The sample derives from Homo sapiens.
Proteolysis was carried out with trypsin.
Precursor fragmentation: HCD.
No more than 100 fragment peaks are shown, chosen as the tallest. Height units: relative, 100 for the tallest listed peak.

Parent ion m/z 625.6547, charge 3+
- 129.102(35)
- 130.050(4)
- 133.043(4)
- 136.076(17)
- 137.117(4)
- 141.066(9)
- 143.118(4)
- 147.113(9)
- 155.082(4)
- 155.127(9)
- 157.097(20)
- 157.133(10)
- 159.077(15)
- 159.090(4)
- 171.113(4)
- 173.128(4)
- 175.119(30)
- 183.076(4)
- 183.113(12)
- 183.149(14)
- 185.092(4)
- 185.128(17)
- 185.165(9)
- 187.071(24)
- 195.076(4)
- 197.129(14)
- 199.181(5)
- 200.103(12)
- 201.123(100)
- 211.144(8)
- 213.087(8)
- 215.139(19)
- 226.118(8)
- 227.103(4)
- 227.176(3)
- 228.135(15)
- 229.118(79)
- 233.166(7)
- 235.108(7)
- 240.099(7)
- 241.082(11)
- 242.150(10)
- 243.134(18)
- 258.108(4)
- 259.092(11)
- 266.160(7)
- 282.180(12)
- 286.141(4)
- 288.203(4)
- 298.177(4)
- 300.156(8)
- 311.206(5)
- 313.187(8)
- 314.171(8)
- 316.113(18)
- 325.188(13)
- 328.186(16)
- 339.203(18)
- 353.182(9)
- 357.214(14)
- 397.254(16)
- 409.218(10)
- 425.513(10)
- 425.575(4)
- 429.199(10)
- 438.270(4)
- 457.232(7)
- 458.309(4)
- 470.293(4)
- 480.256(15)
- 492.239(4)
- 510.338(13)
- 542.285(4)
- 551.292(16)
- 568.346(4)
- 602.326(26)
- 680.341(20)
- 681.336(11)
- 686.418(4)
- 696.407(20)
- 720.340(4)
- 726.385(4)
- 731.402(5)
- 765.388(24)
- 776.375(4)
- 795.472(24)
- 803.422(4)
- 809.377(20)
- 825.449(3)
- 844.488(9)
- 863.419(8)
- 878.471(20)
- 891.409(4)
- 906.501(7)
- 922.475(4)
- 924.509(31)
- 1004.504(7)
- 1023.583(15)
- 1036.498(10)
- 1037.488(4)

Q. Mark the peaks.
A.
ion	m/z
y1	175.119
b2	187.071
y7	809.377
y6	680.341
b3	316.113
imm(Y)	136.076
y5	551.292
y4	480.256
a2	159.077
b4	429.199
y9	1036.498
y3	409.218
b5	542.285

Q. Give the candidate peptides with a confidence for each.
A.
#1 GEELLSPLNLEQ[Deamidated]AAYAR	firm, 99%

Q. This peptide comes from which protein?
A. Unconventional myosin-Ic (MYO1C, O00159), residues 362 to 378.